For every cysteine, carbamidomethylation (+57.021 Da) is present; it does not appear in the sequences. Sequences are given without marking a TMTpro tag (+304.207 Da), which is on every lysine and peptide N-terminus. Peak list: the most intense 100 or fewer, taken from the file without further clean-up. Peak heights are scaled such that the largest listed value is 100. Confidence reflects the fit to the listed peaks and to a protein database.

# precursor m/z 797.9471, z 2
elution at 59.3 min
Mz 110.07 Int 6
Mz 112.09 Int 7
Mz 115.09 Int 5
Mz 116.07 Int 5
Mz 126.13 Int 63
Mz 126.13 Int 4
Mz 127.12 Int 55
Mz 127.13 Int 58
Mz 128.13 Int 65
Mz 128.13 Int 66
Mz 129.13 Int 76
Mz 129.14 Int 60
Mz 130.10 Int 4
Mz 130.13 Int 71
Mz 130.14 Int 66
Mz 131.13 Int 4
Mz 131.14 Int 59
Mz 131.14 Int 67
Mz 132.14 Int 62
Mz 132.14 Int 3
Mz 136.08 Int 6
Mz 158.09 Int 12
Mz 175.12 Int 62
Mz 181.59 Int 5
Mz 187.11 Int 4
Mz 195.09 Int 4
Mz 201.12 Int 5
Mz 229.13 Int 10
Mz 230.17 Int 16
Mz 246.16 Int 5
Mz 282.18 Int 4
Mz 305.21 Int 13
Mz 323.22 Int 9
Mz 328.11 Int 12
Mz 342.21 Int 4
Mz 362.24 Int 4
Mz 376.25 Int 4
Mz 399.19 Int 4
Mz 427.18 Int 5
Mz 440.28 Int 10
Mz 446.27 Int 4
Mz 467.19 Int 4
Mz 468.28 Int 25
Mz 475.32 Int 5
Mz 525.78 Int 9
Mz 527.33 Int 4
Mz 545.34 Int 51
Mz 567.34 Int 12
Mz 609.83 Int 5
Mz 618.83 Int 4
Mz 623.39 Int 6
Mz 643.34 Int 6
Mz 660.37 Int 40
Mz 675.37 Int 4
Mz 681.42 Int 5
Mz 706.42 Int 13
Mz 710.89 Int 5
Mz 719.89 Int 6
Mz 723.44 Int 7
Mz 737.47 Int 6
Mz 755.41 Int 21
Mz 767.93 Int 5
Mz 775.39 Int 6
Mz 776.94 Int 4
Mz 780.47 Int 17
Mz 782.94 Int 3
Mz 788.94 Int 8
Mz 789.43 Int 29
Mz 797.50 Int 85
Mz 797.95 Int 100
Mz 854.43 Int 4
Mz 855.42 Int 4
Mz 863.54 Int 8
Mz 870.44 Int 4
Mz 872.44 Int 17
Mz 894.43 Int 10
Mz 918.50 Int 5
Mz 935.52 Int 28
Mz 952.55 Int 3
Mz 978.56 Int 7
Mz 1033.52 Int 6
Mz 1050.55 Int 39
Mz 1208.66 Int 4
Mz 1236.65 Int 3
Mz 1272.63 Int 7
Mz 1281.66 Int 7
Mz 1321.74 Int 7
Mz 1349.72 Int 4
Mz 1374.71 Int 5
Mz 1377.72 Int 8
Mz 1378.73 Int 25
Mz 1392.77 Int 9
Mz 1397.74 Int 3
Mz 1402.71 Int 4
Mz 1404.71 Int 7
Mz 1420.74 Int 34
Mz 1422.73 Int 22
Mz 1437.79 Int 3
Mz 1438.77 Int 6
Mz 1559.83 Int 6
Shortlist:
#1 YVRPDDVSLAR - 99%
Calculated monoisotopic mass: 1593.8799 Da
Precursor error: -0.2 ppm
Share of listed intensity explained: 77%
Backbone bonds with an ion: 10 of 10
Taxon: Mus musculus
What each peak is: 175.12 [y(1)], 246.16 [y(2)], 446.27 [y(4)], 545.34 [y(5)], 660.37 [y(6)], 775.39 [y(7)], 872.44 [y(8)], 468.28 [b(1)], 567.34 [b(2)], 723.44 [b(3)], 935.52 [b(5)], 1050.55 [b(6)], 525.78 [b(6)++], 1236.65 [b(8)], 618.83 [b(8)++], 1349.72 [b(9)], 675.37 [b(9)++], 710.89 [b(10)++], 158.09 [y(1)-NH3], 229.13 [y(2)-NH3], 342.21 [y(3)-NH3], 527.33 [y(5)-H2O], 643.34 [y(6)-NH3], 854.43 [y(8)-H2O], 855.42 [y(8)-NH3], 706.42 [b(3)-NH3], 918.50 [b(5)-NH3], 1033.52 [b(6)-NH3], 609.83 [b(8)-H2O++], 440.28 [a(1)], 1208.66 [a(8)], 1321.74 [a(9)], 788.94 [parent-H2O++], 789.43 [parent-NH3++], 797.95 [parent++], 187.11 [int. VS], 201.12 [int. SL], 328.11 [int. PDD], 427.18 [int. PDDV], 112.09 [R-NH3 immonium], 136.08 [Y immonium], 305.21 [tag ion], 126.13 [reporter], 126.13 [reporter], 127.12 [reporter], 127.13 [reporter], 128.13 [reporter], 128.13 [reporter], 129.13 [reporter], 129.14 [reporter], 130.13 [reporter], 130.14 [reporter], 131.13 [reporter], 131.14 [reporter], 131.14 [reporter], 132.14 [reporter], 132.14 [reporter]

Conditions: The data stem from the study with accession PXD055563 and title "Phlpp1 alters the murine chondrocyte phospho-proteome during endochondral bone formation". The sample was sourced from Mus musculus. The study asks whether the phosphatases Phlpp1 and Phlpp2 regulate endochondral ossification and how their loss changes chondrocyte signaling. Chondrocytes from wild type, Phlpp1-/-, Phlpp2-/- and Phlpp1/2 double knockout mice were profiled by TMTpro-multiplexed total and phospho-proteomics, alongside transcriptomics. Experimental condition: material: chondrocytes; extract: total protein (unenriched); fraction: 01. Cleaved with trypsin. Instrument = Orbitrap Fusion Lumos.